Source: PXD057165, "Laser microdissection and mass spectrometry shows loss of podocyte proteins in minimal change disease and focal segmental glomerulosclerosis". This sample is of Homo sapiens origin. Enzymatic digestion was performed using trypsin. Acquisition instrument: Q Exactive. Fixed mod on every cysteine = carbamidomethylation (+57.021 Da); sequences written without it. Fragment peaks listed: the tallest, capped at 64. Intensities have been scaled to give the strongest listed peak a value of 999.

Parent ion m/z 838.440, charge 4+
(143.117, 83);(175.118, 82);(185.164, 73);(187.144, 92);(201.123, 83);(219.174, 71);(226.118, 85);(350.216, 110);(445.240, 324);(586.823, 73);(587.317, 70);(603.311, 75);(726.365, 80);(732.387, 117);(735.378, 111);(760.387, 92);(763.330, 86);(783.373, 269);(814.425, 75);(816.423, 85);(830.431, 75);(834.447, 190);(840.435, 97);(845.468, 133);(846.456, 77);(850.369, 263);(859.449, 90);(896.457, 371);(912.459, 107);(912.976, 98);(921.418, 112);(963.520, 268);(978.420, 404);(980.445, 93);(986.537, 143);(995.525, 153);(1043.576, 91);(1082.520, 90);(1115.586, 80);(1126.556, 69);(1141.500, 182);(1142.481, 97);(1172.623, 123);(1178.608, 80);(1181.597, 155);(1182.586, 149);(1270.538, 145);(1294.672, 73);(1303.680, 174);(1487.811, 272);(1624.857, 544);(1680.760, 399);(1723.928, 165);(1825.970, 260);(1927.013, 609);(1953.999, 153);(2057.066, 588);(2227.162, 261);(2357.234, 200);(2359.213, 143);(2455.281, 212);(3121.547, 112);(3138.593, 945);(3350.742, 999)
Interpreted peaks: p 3350.74, y(30) 3138.59, y(20) 2057.07, y(16) 1624.86, b(8) 896.46, y(5) 445.24, y(15) 1487.81, b(7) 783.37, y(19)^2 963.52, y(22) 2227.16, y(24) 2455.28, y(13) 1303.68, y(17) 1723.93, b(11) 1181.60, b(9) 995.53, y(30)-NH3 3121.55, b(3) 350.22, y(8) 760.39, int TV 201.12, b(6) 726.37, y(23)^2 1178.61, b(12) 1294.67, a(2) 185.16
Top candidate: VIHDNFGIVEGLMTTVHAITATQK(+14.02)TVDGPSGK [favoured, 80%]
Observed mass: 3349.731 Da